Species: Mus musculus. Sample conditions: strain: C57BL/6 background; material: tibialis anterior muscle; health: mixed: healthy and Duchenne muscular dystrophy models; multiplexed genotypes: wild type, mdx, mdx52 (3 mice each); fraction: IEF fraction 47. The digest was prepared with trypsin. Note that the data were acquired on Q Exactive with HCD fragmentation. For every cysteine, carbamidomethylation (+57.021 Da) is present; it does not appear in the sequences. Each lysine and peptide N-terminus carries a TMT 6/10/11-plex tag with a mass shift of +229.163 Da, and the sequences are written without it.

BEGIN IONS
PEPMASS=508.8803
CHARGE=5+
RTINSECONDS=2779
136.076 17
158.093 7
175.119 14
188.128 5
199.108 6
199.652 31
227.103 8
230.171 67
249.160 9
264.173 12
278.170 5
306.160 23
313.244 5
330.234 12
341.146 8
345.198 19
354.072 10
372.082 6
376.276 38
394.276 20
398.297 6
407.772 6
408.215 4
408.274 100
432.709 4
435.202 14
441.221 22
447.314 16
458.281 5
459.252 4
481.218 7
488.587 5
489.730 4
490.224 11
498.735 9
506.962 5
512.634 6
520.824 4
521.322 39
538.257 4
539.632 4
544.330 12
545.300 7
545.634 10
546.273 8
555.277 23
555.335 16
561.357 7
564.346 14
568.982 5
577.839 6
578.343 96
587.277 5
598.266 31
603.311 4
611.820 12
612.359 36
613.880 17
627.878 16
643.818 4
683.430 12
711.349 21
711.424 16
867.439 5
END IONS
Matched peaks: b3++ at 408.274 | b6++ at 578.343 | intact tag at 230.171 | b5++ at 521.322 | y1 at 376.276 | y8-CH4SO++ at 555.277 | b1 at 345.198 | b7++ at 627.878 | y2 at 447.314 | y9-CH4SO++ at 611.820 | y3-NH3 at 544.330 | PEN internal at 341.146 | y3 at 561.357 | b2 at 458.281 | y8++ at 587.277 | y9++ at 643.818
Candidate: DLKPENVLLDAQM[Oxidation]NAK + a calcium ion in place of two protons (+37.947 Da) (site open)
Confidence in the match: fairly confident
Protein: 5'-AMP-activated protein kinase catalytic subunit alpha-2 (Prkaa2, Q8BRK8) | Location: 139-154 | Taxon: Mus musculus